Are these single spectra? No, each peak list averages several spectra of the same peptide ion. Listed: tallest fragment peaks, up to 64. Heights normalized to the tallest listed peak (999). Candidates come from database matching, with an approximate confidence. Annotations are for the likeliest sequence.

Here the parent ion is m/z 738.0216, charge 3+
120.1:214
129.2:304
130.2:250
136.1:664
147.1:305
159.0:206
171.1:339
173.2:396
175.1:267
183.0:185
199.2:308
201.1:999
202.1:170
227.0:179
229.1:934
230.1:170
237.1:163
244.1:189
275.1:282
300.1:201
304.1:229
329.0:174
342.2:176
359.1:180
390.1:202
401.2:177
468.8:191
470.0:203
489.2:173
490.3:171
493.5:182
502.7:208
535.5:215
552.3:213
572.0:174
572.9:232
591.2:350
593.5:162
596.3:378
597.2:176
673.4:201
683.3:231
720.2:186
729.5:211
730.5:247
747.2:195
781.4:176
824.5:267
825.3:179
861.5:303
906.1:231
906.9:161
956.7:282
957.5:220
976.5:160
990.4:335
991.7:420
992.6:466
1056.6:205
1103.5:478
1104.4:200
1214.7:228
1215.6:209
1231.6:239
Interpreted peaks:
ion	m/z
y1	147.1
y2	275.1
y3	390.1
y4	489.2
y7	861.5
y8	990.4
y9	1103.5
y9²⁺	552.3
y11²⁺	673.4
y13²⁺	781.4
y17²⁺	992.6
b2	229.1
b3	300.1
b4	401.2
a2	201.1
Y immonium	136.1
y9 isotope	1104.4
Putative IDs:
#1 VEATYSTDIQ[+0.9840]LENEEVDKK: 95%
#2 VEATYSTDIQLEN[+0.9840]EEVDKK: 5%
Mods: deamidation on Q10
Intensity explained: 37%
Cleavages seen: 12 of 18
Residues the ladder does not order: V1-E2, Y5-S6, T7-D8, I9-Q10, N13-E15

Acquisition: The sample was taken from Zea mays. Ion dissociation was performed by HCD. Expect fragment mass errors of up to 0.5 m/z.